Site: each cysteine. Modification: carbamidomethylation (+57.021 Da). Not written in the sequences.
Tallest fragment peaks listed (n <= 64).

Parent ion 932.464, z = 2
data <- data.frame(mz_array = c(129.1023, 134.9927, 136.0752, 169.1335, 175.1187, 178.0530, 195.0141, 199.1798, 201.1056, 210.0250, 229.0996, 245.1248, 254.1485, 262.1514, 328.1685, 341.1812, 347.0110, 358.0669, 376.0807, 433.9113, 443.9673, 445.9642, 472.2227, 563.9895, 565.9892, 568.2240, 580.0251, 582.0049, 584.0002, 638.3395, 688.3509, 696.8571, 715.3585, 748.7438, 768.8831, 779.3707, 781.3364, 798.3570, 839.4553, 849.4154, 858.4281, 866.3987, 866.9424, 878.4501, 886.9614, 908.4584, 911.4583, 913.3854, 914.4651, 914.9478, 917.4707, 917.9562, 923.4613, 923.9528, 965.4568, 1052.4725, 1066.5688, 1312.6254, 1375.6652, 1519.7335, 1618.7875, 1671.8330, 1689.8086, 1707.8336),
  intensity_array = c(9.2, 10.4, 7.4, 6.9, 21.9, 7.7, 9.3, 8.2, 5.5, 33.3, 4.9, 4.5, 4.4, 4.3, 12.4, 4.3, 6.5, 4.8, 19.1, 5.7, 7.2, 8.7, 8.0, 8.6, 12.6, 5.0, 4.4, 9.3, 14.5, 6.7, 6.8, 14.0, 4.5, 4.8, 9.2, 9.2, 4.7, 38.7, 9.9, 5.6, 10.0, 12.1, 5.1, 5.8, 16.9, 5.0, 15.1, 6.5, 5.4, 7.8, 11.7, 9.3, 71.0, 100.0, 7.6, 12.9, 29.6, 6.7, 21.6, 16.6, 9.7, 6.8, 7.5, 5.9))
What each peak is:
- y1 +R, 175.1187
- y2 +S, 262.1514
- y6, 798.3570
- y7 +D, 913.3854
- y11^2, 696.8571
- y13^2 +GS, 768.8831
- y15^2 +PV, 866.9424
- b2 +MP, 229.0996
- b3 +V, 328.1685
- b5 +GS, 472.2227
- b10, 1066.5688
- b15, 1689.8086
- y2-NH3, 245.1248
- y4-NH3, 568.2240
- y6-NH3, 781.3364
- y13-NH3, 1519.7335
- y14-NH3, 1618.7875
- y15-NH3^2, 858.4281
- a2, 201.1056
- precursor-H2O^2, 923.4613
- precursor-NH3^2, 923.9528
- PVG internal, 254.1485
- PVGS internal, 341.1812
- imm. Y, 136.0752
Peptide: MPVGSPLLRDNVCYSR
Match confidence: high, 99%
PTMs: only the fixed ones
Formula: C79H130N24O24S2
Monoisotopic mass: 1862.9131 Da
Explained intensity: 51%
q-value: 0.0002
Taxon: Homo sapiens
Precursor neutral mass: 1862.913 Da

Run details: Organisms in this study: Homo sapiens and Mus musculus. The proteins underwent trypsin digestion. Instrument used: Q Exactive.